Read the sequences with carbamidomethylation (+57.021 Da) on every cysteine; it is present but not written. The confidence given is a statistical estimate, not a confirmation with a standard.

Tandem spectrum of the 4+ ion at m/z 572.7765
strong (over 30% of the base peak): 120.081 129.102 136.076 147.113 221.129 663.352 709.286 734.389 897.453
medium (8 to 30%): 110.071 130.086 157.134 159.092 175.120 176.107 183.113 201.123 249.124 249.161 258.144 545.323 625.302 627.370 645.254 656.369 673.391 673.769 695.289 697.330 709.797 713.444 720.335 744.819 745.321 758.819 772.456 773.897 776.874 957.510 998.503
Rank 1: ALHEGVGSGSGSPDGAVVQGLVEK, carrying a calcium ion in place of two protons (+37.947 Da) at an undetermined site
Estimated probability: 0.40
Could also be: other, probability 0.60
Measured neutral mass: 2287.077 Da
Assignments: 147.113 -> y1 | 545.323 -> y5 | 673.391 -> y6 | 772.456 -> y7 | 625.302 -> y12 2+ | 697.330 -> y14 2+ | 645.254 -> b14 2+ | 673.769 -> b15 2+ | 709.286 -> b16 2+ | 758.819 -> b17 2+ | 129.102 -> y1-H2O | 130.086 -> y1-NH3 | 258.144 -> y2-H2O | 656.369 -> y6-NH3 | 157.134 -> a2 | 110.071 -> H immonium

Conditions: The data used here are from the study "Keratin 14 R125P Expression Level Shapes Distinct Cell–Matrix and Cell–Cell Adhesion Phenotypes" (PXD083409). The sample was obtained from Homo sapiens. Recorded for this sample: material: integrin adhesion complexes from keratinocytes; time: 72 h culture; extract: DTBP-crosslinked integrin adhesion complex isolation, in-gel trypsin digestion. Digested with trypsin. Spectra were acquired on Q Exactive HF.